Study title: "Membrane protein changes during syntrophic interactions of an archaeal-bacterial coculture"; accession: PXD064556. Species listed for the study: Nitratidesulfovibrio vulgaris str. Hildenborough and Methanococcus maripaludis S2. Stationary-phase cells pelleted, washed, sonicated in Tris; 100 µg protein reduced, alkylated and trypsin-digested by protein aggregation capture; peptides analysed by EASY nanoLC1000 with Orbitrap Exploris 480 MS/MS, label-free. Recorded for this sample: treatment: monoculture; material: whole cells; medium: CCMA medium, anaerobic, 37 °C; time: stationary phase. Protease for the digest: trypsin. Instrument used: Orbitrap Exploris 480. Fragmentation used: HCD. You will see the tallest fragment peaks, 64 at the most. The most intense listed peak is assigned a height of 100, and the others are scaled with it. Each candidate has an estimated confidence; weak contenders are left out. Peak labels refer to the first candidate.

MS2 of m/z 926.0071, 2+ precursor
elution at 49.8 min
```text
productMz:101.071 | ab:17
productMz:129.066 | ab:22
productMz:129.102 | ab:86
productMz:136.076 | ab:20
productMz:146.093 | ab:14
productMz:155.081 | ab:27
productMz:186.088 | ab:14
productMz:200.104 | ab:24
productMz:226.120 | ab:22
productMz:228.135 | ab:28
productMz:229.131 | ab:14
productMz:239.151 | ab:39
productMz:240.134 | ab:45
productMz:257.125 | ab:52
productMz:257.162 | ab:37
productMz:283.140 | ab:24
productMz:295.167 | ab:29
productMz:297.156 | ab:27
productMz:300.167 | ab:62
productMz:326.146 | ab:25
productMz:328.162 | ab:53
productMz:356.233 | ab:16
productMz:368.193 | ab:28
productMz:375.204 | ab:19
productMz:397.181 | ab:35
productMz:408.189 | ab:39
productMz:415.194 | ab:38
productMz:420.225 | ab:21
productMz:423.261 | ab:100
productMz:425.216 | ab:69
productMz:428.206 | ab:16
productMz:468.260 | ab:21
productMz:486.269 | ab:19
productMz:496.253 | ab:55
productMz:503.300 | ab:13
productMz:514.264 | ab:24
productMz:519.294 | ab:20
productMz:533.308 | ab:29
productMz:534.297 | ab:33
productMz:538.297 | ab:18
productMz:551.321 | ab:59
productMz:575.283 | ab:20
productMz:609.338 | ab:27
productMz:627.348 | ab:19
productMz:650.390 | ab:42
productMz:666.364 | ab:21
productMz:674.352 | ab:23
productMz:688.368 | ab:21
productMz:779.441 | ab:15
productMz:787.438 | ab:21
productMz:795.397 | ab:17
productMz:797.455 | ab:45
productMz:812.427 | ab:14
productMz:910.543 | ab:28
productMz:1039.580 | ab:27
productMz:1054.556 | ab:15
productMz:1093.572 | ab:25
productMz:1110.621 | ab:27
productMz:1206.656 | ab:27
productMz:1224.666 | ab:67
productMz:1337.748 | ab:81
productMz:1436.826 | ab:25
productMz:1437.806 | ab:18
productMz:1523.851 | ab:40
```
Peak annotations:
| m/z | ion |
|---|---|
| 295.167 | y(2) |
| 423.261 | y(3) |
| 551.321 | y(4) |
| 650.390 | y(5) |
| 797.455 | y(6) |
| 910.543 | y(7) |
| 1039.580 | y(8) |
| 1110.621 | y(9) |
| 1224.666 | y(10) |
| 1337.748 | y(11) |
| 1436.826 | y(12) |
| 1523.851 | y(13) |
| 129.066 | b(2) |
| 200.104 | b(3) |
| 257.125 | b(4) |
| 328.162 | b(5) |
| 415.194 | b(6) |
| 514.264 | b(7) |
| 627.348 | b(8) |
| 812.427 | b(10) |
| 1054.556 | b(12) |
| 533.308 | y(4)-H2O |
| 534.297 | y(4)-NH3 |
| 1206.656 | y(10)-H2O |
| 397.181 | b(6)-H2O |
| 496.253 | b(7)-H2O |
| 609.338 | b(8)-H2O |
| 795.397 | b(10)-NH3 |
| 101.071 | a(2) |
| 229.131 | a(4) |
| 300.167 | a(5) |
| 486.269 | a(7) |
| 186.088 | internal NA |
| 228.135 | internal LN |
| 257.162 | internal QK |
| 356.233 | internal VQK |
| 375.204 | internal FVQ |
| 420.225 | internal QKY |
| 503.300 | internal FVQK |
| 519.294 | internal VQKY |
| 136.076 | Imm-Y |
Peptide matches:
1) GAAGASVLNAELFVQKYL	0.99
Molecular formula: C85H135N21O25
Theoretical neutral mass: 1849.9938 Da
Precursor mass error: +3.2 ppm
Explained intensity: 67%
Bond coverage: 15 of 17
Protein match: Aspartate-semialdehyde dehydrogenase (asd, Q6LXG0)
Residues: 331-348
Observed mass: 1850.000 Da
Order taken from the database: G1-A2, Y17-L18